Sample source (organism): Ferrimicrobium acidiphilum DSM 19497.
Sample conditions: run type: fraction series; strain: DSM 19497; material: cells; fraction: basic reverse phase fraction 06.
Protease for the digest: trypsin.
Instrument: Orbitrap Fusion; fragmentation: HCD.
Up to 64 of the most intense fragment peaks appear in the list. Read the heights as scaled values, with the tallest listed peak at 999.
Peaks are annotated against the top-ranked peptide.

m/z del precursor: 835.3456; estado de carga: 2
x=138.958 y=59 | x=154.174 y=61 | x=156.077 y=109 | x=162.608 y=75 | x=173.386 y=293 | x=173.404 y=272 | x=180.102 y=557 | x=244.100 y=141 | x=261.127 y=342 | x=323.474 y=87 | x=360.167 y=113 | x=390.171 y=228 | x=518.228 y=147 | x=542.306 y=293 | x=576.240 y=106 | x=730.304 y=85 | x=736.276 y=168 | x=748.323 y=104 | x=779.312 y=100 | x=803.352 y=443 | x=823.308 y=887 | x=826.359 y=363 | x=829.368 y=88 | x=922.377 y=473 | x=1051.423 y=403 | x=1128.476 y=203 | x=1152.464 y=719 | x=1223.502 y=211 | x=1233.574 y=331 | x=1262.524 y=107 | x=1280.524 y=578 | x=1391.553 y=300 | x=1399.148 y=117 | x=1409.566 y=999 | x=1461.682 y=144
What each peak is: 156.08 [y1], 360.17 [y3], 576.24 [y5], 736.28 [y6], 823.31 [y7], 922.38 [y8], 1051.42 [y9], 1152.46 [y10], 1223.50 [y11], 1280.52 [y12], 1409.57 [y13], 261.13 [b2], 390.17 [b3], 518.23 [b5], 748.32 [b7], 1262.52 [y12-H2O], 1391.55 [y13-H2O], 730.30 [b7-H2O], 829.37 [b8-H2O], 803.35 [p-CH4SO^2]
Top candidate: LM[Oxidation]EGATEVSC[Carbamidomethyl]SEFGH
Confidence: very strong, 99%
Lower-ranked matches: none
PTMs: oxidation on M2 and carbamidomethylation on C10
Theoretical neutral mass: 1668.6760 Da
Error: +0.4 ppm
Bonds covered: 11 of 14
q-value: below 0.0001
Measured neutral mass: 1668.677 Da
Specificity: one end was not made by the enzyme